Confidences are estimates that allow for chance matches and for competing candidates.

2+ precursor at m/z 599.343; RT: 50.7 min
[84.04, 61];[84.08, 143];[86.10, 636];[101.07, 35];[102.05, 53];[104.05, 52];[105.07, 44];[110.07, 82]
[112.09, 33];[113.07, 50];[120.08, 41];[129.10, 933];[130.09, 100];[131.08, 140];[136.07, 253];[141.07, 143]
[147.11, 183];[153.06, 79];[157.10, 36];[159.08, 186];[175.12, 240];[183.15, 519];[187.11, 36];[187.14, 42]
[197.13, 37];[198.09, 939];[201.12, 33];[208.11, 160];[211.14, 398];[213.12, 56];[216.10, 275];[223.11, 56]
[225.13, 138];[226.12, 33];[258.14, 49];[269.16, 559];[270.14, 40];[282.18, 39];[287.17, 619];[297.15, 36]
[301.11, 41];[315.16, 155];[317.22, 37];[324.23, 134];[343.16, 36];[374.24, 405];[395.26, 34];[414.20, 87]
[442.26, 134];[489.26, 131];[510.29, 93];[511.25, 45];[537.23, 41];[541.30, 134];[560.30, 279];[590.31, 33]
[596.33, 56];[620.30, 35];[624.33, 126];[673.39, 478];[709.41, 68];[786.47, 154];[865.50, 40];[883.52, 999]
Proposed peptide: GTGVPIIADGGIK
Match confidence: 99%
Modifications: none; Calculated mass: 1196.6765 Da; Intensity explained: 75%; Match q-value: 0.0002; Source protein: Inosine-5'-monophosphate dehydrogenase (guaB, A0A0K2G9X3); Residues the ladder does not order: G1-T2, G11-I12
Peak labels:
[84.04, 61] (none);[84.08, 143] (imm(K-17));[86.10, 636] (imm(L/I));[101.07, 35] (none);[102.05, 53] (none);[104.05, 52] (none);[105.07, 44] (none);[110.07, 82] (none)
[112.09, 33] (none);[113.07, 50] (none);[120.08, 41] (none);[129.10, 933] (y1-18);[130.09, 100] (y1-17);[131.08, 140] (a2);[136.07, 253] (none);[141.07, 143] (b2-18)
[147.11, 183] (y1);[153.06, 79] (none);[157.10, 36] (internal GV);[159.08, 186] (b2);[175.12, 240] (none);[183.15, 519] (internal PI-28);[187.11, 36] (none);[187.14, 42] (none)
[197.13, 37] (internal VP);[198.09, 939] (b3-18);[201.12, 33] (none);[208.11, 160] (none);[211.14, 398] (internal PI);[213.12, 56] (none);[216.10, 275] (b3);[223.11, 56] (none)
[225.13, 138] (none);[226.12, 33] (none);[258.14, 49] (internal TGV);[269.16, 559] (none);[270.14, 40] (none);[282.18, 39] (none);[287.17, 619] (a4);[297.15, 36] (b4-18)
[301.11, 41] (internal ADGG);[315.16, 155] (b4);[317.22, 37] (y3);[324.23, 134] (internal PII);[343.16, 36] (internal DGGI);[374.24, 405] (y4);[395.26, 34] (internal PIIA);[414.20, 87] (none)
[442.26, 134] (y9^2);[489.26, 131] (y5);[510.29, 93] (internal PIIAD);[511.25, 45] (none);[537.23, 41] (none);[541.30, 134] (none);[560.30, 279] (y6);[590.31, 33] (none)
[596.33, 56] (none);[620.30, 35] (none);[624.33, 126] (none);[673.39, 478] (y7);[709.41, 68] (none);[786.47, 154] (y8);[865.50, 40] (y9-18);[883.52, 999] (y9)

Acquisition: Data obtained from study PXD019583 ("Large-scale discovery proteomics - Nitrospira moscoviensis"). The biological material was derived from Nitrospira moscoviensis. Recorded for this sample: run type: fraction series; strain: M-1; genome: NZ_CP011801.1; material: cells; medium: NOB mineral salts medium with nitrite; setting: membrane bioreactor, steady state; extract: soluble protein fraction, high pH reversed-phase fractionated; fraction: high pH fraction 3. Protein cleavage by trypsin. Acquired on Q Exactive.